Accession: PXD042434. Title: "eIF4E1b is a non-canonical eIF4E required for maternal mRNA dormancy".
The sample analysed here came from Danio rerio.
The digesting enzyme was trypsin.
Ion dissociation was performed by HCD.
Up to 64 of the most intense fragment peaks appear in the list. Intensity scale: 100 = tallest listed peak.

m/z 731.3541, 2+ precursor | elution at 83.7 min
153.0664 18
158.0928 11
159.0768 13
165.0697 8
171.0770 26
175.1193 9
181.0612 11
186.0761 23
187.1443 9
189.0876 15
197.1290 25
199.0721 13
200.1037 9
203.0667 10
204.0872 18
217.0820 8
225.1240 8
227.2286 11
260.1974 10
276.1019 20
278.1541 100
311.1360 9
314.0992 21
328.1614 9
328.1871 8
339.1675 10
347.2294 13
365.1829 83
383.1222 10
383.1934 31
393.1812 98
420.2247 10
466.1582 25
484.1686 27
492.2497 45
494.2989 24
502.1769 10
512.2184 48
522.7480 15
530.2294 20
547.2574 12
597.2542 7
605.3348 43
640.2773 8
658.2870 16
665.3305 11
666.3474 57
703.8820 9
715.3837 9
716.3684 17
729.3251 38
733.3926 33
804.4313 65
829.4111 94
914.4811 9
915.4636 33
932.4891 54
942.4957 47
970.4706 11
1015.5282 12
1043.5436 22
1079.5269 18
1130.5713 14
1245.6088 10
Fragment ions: 278.1541 y(2) +MK, 393.1812 y(3) +D, 492.2497 y(4) +V, 605.3348 y(5) +L, 733.3926 y(6) +Q, 804.4313 y(7) +A, 932.4891 y(8) +Q, 1079.5269 y(9) +M[+15.9949], 225.1240 b(2) +[-17.0265]-QI, 383.1934 b(4) +GT, 530.2294 b(5) +M[+15.9949], 658.2870 b(6) +Q, 729.3251 b(7) +A, 970.4706 b(9) +QL, 715.3837 y(6)-H2O, 716.3684 y(6)-NH3, 914.4811 y(8)-H2O, 915.4636 y(8)-NH3, 1015.5282 y(9)-CH4SO, 365.1829 b(4)-H2O, 512.2184 b(5)-H2O, 640.2773 b(6)-H2O, 665.3305 b(7)-CH4SO, 197.1290 a(2), 159.0768 internal GT, 200.1037 internal QA, 276.1019 internal M[+15.9949]Q, 328.1614 internal QAQ, 328.1871 internal LVD
Candidates, best first: {"[-17.0265]-QIGTM[+15.9949]QAQLVDMK": "90%"}
PTMs: cyclisation to pyroglutamate on the N-terminus and oxidation on M5 | Elemental formula: C61H104N16O21S2 | Protein match: Myosin-9 isoform X1 (myh9b, A0AC58J082) | Residues: 1361-1373 | Taxon: Danio rerio | Order not fixed by the main ion series: Q1-I2, G3-T4, M12-K13